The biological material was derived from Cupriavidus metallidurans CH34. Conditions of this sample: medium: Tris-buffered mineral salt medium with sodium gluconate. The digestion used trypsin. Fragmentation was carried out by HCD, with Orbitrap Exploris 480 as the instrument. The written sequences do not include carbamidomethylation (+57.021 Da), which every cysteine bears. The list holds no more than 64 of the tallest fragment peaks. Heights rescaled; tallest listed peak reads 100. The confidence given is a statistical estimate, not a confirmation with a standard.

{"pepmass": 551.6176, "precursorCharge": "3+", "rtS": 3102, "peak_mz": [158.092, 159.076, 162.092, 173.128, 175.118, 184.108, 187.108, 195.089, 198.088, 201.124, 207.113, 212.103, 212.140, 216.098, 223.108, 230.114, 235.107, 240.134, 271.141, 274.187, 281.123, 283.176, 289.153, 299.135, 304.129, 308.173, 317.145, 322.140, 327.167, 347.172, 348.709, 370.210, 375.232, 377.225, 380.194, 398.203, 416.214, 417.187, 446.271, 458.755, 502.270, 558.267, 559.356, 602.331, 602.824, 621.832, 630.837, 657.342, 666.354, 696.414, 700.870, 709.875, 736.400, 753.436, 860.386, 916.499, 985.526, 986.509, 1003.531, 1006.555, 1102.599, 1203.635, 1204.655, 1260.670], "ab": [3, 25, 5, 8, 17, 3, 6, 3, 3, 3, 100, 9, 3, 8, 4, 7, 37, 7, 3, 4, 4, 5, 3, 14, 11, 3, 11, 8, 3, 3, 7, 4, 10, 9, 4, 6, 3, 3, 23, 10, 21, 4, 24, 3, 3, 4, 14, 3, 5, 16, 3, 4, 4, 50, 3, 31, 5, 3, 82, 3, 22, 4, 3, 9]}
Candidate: YASAGTVSYGHLATVR [99%]
Molecular formula: C73H113N21O23 | Protein's organism: Cupriavidus metallidurans | Measured neutral mass: 1651.831 Da
Peak labels: y1-17 (158.09), internal-AS (159.08), internal-TV-28 (173.13), y1 (175.12), internal-VS (187.11), internal-GH (195.09), internal-SAG-18 (198.09), internal-TV (201.12), a2 (207.11), internal-ASA-18 (212.10), internal-SAG (216.10), internal-ASA (230.11), b2 (235.11), y2 (274.19), b3-18 (304.13), internal-GHL (308.17), internal-SAGT (317.15), b3 (322.14), y6(2+) (348.71), y3 (375.23), y7(2+) (377.23), y4 (446.27), y8(2+) (458.76), y9(2+) (502.27), y5 (559.36), y11(2+) (602.33), y12-18(2+) (621.83), y12(2+) (630.84), y13(2+) (666.35), y6 (696.41), y14-18(2+) (700.87), y14(2+) (709.88), y7 (753.44), y8 (916.50), y9-18 (985.53), y9-17 (986.51), y9 (1003.53), y10 (1102.60), y12 (1260.67)